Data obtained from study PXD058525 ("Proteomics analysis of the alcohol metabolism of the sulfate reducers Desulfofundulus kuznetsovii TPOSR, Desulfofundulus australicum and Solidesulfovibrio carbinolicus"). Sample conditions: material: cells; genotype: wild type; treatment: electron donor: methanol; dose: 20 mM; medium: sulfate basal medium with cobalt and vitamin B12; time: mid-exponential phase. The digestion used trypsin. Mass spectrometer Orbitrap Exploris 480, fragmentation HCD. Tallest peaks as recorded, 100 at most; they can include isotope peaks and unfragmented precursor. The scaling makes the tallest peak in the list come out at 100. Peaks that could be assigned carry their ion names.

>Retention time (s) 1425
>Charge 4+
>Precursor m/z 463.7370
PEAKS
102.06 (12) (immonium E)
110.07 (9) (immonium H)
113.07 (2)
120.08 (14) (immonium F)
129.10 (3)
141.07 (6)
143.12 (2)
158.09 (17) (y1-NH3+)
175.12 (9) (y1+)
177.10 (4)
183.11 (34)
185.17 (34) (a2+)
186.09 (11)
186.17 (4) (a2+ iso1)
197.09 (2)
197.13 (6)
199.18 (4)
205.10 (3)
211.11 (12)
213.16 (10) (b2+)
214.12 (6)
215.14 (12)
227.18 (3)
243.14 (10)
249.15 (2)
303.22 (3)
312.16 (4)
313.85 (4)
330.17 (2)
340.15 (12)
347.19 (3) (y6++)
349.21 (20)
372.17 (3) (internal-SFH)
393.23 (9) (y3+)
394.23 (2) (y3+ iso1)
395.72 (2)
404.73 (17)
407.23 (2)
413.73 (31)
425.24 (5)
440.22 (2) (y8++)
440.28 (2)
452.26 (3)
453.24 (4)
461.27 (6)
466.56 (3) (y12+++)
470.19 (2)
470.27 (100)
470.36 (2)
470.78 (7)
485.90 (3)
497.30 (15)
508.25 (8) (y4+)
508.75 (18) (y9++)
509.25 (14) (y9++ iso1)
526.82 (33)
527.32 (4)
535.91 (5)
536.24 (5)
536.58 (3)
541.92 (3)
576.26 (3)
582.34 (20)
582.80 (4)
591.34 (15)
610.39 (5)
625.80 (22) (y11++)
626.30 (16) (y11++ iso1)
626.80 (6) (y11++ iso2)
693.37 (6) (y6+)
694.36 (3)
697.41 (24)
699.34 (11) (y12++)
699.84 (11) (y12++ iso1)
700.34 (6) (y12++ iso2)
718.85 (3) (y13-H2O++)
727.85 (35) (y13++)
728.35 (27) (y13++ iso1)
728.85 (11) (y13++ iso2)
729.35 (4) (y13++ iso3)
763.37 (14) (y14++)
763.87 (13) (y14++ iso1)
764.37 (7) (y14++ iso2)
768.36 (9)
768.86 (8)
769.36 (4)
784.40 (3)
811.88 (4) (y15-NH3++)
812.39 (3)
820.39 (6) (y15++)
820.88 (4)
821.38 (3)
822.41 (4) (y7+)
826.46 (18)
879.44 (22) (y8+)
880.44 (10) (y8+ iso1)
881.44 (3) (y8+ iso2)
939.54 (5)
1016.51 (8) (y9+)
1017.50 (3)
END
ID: IVNAGFSFHGEGKDFAR (0.99)
PTMs: none | Chemical formula: C84H122N24O24 | Backbone bonds with an ion: 12 of 16 | Observed mass: 1850.919 Da